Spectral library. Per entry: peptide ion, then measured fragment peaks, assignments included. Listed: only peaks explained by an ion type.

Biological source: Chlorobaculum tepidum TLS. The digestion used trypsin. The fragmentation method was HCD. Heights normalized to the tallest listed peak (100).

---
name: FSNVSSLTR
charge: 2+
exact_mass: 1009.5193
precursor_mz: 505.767
mass_to_charge: [183.113, 186.124, 201.123, 202.082, 207.113, 214.119, 217.097, 235.108, 259.140, 276.167, 301.151, 331.140, 349.151, 372.225, 388.181, 389.251, 420.224, 448.220, 476.282, 545.304, 546.291, 563.315, 644.372, 662.383, 758.416, 759.399, 776.425, 845.447, 846.432, 863.457]
h: [1.5, 13.6, 1.3, 8.2, 30.1, 3.2, 4.8, 14.7, 5.9, 4.9, 3.6, 8.6, 11.7, 1.9, 1.3, 4.3, 4.3, 1.5, 19.5, 3.8, 1.5, 100.0, 2.1, 32.8, 1.6, 8.3, 55.0, 7.1, 12.1, 44.3]
assignment: ["internal SL-H2O", "internal NV-CO", "internal SL", "internal SN", "a2", "internal NV", "b2-H2O", "b2", "y2-NH3", "y2", "internal SNV", "b3-H2O", "b3", "y3-NH3", "internal SNVS", "y3", "a4", "b4", "y4", "y5-H2O", "y5-NH3", "y5", "y6-H2O", "y6", "y7-H2O", "y7-NH3", "y7", "y8-H2O", "y8-NH3", "y8"]
Certainty: 99%

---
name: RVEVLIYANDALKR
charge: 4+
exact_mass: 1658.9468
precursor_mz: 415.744
mass_to_charge: [186.087, 187.071, 207.112, 228.182, 235.108, 249.160, 256.176, 277.154, 286.186, 301.115, 303.214, 357.224, 358.707, 368.193, 385.220, 394.225, 456.293, 475.755, 484.288, 487.334, 569.378, 597.372, 602.362, 682.459, 699.378, 710.460, 716.405, 770.420, 787.442, 950.503]
h: [12.2, 19.7, 40.2, 5.2, 20.7, 27.0, 9.3, 10.8, 6.9, 11.9, 11.0, 18.4, 20.4, 8.5, 94.2, 24.2, 47.7, 34.8, 100.0, 38.3, 55.0, 96.0, 30.1, 10.4, 16.4, 11.8, 74.5, 11.3, 70.8, 22.2]
assignment: ["internal AN", "internal DA", "internal YA-CO", "a2", "internal YA", "internal IY-CO", "b2", "internal IY", "y2-NH3", "internal AND", "y2", "a3", "y6++", "b3-NH3", "b3", "y7++", "a4", "y8++", "b4", "y4", "a5", "b5", "y5", "a6", "y6-NH3", "b6", "y6", "y7-NH3", "y7", "y8"]
Certainty: 99%

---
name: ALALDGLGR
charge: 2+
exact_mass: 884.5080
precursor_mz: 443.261
mass_to_charge: [185.128, 215.114, 232.140, 256.165, 286.139, 345.225, 357.176, 385.220, 402.246, 499.266, 517.273, 630.357, 701.394]
h: [67.6, 7.6, 5.7, 21.1, 4.2, 11.0, 4.7, 4.8, 69.3, 2.9, 52.7, 44.6, 100.0]
assignment: ["b2", "y2-NH3", "y2", "b3", "internal LDG", "y3", "internal ALDG", "y4-NH3", "y4", "y5-H2O", "y5", "y6", "y7"]
Certainty: 99%

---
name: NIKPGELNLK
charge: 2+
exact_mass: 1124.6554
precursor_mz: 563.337
mass_to_charge: [200.139, 228.134, 284.124, 374.241, 449.773, 511.250, 624.334, 639.345, 752.432, 770.440, 866.467, 898.536]
h: [83.4, 13.4, 10.1, 9.8, 13.9, 8.5, 11.3, 10.6, 11.6, 100.0, 7.3, 33.9]
assignment: ["a2", "b2", "internal PGE", "y3", "y8++", "internal PGELN", "internal PGELNL", "b6", "b7", "y7", "b8", "y8"]
Certainty: 98%